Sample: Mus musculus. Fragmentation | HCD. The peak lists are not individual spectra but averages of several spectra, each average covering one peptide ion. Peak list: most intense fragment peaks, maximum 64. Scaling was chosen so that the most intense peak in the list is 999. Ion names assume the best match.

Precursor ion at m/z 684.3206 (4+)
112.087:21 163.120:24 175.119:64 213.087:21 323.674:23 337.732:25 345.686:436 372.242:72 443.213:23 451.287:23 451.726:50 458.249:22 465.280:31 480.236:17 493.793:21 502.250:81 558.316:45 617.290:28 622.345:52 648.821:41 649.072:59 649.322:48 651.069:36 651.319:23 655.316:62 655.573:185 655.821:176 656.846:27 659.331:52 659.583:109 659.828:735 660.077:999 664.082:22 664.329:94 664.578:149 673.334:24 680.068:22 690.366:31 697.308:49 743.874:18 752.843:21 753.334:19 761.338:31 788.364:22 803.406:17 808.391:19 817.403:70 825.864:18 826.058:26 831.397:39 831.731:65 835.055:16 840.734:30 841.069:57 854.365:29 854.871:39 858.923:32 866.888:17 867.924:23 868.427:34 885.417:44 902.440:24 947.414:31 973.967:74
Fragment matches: 112.09 [Imm-R-NH3]; 175.12 [y1]; 213.09 [PD internal]; 337.73 [b3^2]; 345.69 [y6^2]; 372.24 [b4-H3PO4^2]; 443.21 [y8-NH3^2]; 451.73 [y8^2]; 458.25 [y4-NH3]; 465.28 [b5-H3PO4^2]; 493.79 [b6-H3PO4^2]; 502.25 [y9^2]; 558.32 [b7-H3PO4^2]; 617.29 [y11^2]; 622.35 [b8-H3PO4^2]; 659.83 [parent-H3PO4^4]; 660.08 [parent-H3PO4^4 M+1]; 673.33 [y6-NH3]; 680.07 [parent-NH3^4]; 690.37 [y6]; 697.31 [y12^2]; 761.34 [y13^2]; 788.36 [y7-NH3]; 817.40 [b11-H3PO4^2]; 825.86 [y14^2]; 854.37 [y15^2]; 854.87 [y15^2 M+1]; 867.92 [b12-H3PO4^2]; 868.43 [b12-H3PO4^2 M+1]; 885.42 [y8-NH3]; 902.44 [y8]; 947.41 [y16^2]; 973.97 [b14-H3PO4^2]
Best hit: [iTRAQ4plex]-RTK[iTRAQ4plex]S[Phospho]WGEQC[Carbamidomethyl]TETPDTNSGRR (high); alternatively [iTRAQ4plex]-RT[Phospho]K[iTRAQ4plex]SWGEQC[Carbamidomethyl]TETPDTNSGRR (very low)
Positional isomers that this scan does not fully resolve.
Modified residues: an iTRAQ 4-plex tag on the N-terminus, an iTRAQ 4-plex tag on K3, phosphorylation on S4 and carbamidomethylation on C9; Molecular formula: C102[13C]6H177N36[15N]2O41PS; Intensity explained: 68%; Backbone bonds with an ion: 11 of 19; Residues the ladder does not order: R1-K3, T10-E11, P13-D14, T15-R19